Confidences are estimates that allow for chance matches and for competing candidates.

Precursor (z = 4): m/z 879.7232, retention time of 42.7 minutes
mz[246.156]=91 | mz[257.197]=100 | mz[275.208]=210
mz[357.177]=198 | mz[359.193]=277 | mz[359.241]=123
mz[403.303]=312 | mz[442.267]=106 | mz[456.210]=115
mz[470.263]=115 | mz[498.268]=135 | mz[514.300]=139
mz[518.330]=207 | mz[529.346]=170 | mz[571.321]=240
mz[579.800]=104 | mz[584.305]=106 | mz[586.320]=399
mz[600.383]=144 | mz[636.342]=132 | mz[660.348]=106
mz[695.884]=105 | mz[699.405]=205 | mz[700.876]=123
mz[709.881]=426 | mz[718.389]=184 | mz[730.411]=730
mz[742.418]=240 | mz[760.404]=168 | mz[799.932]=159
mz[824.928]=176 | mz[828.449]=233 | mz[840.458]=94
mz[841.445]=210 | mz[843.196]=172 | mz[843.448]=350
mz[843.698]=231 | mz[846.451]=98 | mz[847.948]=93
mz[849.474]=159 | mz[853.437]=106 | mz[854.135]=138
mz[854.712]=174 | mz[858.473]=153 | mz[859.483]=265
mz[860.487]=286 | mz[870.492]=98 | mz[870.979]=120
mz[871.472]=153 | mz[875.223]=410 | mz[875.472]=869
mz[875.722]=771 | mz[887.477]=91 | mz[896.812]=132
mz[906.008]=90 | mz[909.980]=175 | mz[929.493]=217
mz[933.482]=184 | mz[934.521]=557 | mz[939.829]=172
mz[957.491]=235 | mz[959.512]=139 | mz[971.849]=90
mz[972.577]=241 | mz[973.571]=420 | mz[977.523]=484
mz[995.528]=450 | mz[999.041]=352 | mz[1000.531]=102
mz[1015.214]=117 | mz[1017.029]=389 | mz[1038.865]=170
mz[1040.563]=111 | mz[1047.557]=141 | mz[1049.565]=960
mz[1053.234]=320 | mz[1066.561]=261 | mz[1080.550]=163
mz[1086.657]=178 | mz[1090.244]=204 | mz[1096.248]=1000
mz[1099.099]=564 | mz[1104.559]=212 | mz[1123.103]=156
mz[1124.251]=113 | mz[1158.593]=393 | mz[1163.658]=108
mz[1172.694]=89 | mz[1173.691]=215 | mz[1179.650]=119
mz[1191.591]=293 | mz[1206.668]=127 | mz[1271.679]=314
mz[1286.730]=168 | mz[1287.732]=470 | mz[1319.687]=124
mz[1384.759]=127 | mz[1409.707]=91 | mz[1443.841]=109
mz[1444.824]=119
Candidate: TKENILEEFSKVTEGLVDVILYHQPDDKKK
Estimated confidence: near certain
Modifications: none | Formula: C158H255N39O51 | Calculated mass: 3514.8559 Da | Mass error: +2.2 ppm | Backbone bonds with an ion: 26 of 29 | Taxon: Homo sapiens | Neutral mass: 3514.864 Da | Order taken from the database: T1-K2, P25-D26
Assignments:
ion	m/z
y2 +KK	275.208
y3 +K	403.303
y4 +D	518.330
y6 +PD	730.411
y7 +Q	858.473
y8 +H	995.528
y8++	498.268
y9 +Y	1158.593
y9++	579.800
y10 +L	1271.679
y10++	636.342
y11 +I	1384.759
y12++ +V	742.418
y13++ +D	799.932
y15++ +LV	906.008
y16++ +G	934.521
y17++ +E	999.041
y18++ +T	1049.565
y19++ +V	1099.099
y21++ +SK	1206.668
y23+++ +EF	896.812
y24+++ +E	939.829
y25+++ +L	977.523
y26+++ +I	1015.214
y27+++ +N	1053.234
y28+++ +E	1096.248
b3 +TKE	359.193
b5 +NI	586.320
b6 +L	699.405
b7 +E	828.449
b8 +E	957.491
b9 +F	1104.559
b10 +S	1191.591
b11 +K	1319.687
b11++	660.348
b12++ +V	709.881
b13++ +T	760.404
b14++ +E	824.928
b15++ +G	853.437
b16++ +L	909.980
b17++ +V	959.512
b18++ +D	1017.029
b19++ +V	1066.561
b20++ +I	1123.103
b21++ +L	1179.650
b24+++ +YHQ	929.493
y2-H2O	257.197
y7-H2O	840.458
y7-NH3	841.445
y18-H2O++	1040.563
b4-NH3	456.210
b12-H2O++	700.876
precursor-H2O++++	875.223
precursor-NH3++++	875.472
internal ENI	357.177
internal ENIL	470.263
internal PDDKK	584.305
precursor-NH3++++ 13C	875.722

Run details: The origin of the sample is Homo sapiens. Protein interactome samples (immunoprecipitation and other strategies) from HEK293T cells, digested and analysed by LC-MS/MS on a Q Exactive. Recorded for this sample: strain: HEK293T; material: cells; treatment: MAGED2 R446C bait; genotype: MAGED2 R446C. Proteolytic enzyme: trypsin. Fragmented by HCD.